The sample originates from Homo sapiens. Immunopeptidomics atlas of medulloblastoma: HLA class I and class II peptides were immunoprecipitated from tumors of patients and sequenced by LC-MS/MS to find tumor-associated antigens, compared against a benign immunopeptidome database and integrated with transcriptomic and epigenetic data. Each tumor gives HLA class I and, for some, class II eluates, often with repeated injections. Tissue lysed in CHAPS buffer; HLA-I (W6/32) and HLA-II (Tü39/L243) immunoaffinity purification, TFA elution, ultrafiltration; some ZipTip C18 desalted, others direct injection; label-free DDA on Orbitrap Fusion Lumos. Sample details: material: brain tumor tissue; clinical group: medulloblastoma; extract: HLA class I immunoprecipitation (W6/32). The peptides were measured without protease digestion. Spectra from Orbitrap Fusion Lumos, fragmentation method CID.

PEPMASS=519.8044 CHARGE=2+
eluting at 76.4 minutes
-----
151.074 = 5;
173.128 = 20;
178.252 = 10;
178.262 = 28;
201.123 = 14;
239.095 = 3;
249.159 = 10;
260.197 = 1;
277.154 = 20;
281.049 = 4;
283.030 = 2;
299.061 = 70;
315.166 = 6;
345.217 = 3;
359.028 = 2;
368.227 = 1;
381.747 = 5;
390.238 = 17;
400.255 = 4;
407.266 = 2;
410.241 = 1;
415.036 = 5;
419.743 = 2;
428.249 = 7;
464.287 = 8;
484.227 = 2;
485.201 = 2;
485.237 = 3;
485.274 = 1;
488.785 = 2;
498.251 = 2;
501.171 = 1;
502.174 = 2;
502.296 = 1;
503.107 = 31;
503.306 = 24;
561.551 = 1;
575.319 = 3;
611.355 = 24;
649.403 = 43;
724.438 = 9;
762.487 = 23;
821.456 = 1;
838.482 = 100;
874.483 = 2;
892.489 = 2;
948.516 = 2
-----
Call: TVNIFGFLK (99%)
Theoretical neutral mass: 1037.5910 Da; Intensity explained: 42%; From protein: Receptor-type tyrosine-protein phosphatase zeta (PTPRZ1, P23471); Observed mass: 1037.594 Da; Residues whose order the peaks leave open: T1-V2
Fragment matches: 173.128 is a2 | 201.123 is b2 | 260.197 is y2 | 315.166 is b3 | 390.238 is y3-NH3 | 400.255 is a4 | 407.266 is y3 | 410.241 is b4-H2O | 419.743 is y7 2+ | 428.249 is b4 | 464.287 is y4 | 575.319 is b5 | 611.355 is y5 | 724.438 is y6 | 821.456 is y7-NH3 | 838.482 is y7 | 874.483 is b8-H2O | 892.489 is b8